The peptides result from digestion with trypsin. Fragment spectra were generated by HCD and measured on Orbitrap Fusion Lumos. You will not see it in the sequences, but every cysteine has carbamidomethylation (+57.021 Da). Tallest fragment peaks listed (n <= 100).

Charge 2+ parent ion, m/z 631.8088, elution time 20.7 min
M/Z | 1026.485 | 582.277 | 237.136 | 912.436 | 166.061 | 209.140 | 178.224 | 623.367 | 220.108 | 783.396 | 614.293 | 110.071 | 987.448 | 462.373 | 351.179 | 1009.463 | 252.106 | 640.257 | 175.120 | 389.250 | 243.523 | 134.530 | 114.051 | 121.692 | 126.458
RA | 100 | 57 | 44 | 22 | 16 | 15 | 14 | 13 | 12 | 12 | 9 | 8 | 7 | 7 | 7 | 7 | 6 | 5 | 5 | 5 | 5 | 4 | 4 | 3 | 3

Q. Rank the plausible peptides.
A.
1) VHNECPHITR [0.99]

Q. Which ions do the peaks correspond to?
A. {"110.071": "H immonium", "175.120": "y(1)", "209.140": "a(2)", "237.136": "b(2)", "351.179": "b(3)", "389.250": "y(3)", "582.277": "y(9)++", "623.367": "y(5)", "640.257": "b(5)", "783.396": "y(6)", "912.436": "y(7)", "987.448": "b(8)", "1009.463": "y(8)-NH3", "1026.485": "y(8)"}